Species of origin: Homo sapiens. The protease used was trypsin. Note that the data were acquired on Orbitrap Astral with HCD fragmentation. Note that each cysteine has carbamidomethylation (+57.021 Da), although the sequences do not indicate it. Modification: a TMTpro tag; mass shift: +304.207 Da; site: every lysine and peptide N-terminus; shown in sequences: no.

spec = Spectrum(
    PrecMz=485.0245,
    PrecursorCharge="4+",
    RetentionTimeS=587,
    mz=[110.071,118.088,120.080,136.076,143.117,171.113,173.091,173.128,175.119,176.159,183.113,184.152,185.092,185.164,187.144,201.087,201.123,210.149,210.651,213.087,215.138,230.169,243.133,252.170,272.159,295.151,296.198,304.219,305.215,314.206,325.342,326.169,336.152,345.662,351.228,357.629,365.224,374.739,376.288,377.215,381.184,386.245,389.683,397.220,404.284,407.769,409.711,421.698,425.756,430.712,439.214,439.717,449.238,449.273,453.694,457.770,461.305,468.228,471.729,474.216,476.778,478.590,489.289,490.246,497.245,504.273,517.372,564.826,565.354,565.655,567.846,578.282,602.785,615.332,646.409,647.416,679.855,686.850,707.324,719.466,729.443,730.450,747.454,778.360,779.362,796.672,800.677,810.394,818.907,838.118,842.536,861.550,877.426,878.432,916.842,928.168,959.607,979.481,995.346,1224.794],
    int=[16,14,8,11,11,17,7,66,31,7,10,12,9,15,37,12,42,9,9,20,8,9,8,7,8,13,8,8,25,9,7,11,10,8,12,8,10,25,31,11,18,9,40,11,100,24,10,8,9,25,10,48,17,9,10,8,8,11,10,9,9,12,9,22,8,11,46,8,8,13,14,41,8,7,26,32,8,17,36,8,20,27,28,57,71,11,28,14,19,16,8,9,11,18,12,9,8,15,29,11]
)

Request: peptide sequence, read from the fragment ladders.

Converting the precursor at m/z 485.0245 (4+) to neutral mass gives 1936.069 Da.

y series, reading in from the C-terminus, initial value water plus a proton (19.018):
y1 175.119: +156.101 = R
y3 449.238: +274.119 = perhaps H + H
y4 578.282: +129.044 = E
y5 707.324: +129.042 = E
y6 778.360: +71.036 = A
y7 877.426: +99.066 = V
Beyond the last y ion, up to the whole peptide (MH+): 1059.65 = an unread stretch

b series, read from the N-terminus, starting from a proton (1.007):
b1 404.284: +403.277 = V with the terminal +304.21
b2 517.372: +113.088 = L/I
b3 646.409: +129.037 = E
b4 747.454: +101.045 = T
b6 959.607: +212.153 = maybe L/I + V; order not shown

The complement of y 877.426 lies 101.05 from b 959.607: T

The steps fix VLET[212.153 Da]TVAEE[274.119 Da]R, where a mass stands for residues that they leave open. L = Leu or Ile.

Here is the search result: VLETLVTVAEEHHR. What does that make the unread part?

- LV: calculated 212.152, observed 212.153
- HH: calculated 274.118, observed 274.119
Total: 1936.070 Da calculated, 1936.069 Da from the precursor.

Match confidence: 0.99
Identified fragments: 404.28 b1; 778.36 y6; 517.37 b2; 578.28 y4; 389.68 y6 2+; 707.32 y5; 175.12 y1; 376.29 a1; 747.45 b4; 646.41 b3; 305.22 cleaved tag; 729.44 b4-H2O; 449.24 y3; 110.07 Imm-H; 295.15 y2-NH3; 877.43 y7; 439.21 y7 2+; 314.21 int TLV; 959.61 b6; 296.20 int TLV-H2O; 842.54 b5-H2O; 719.47 a4; 272.16 int TVA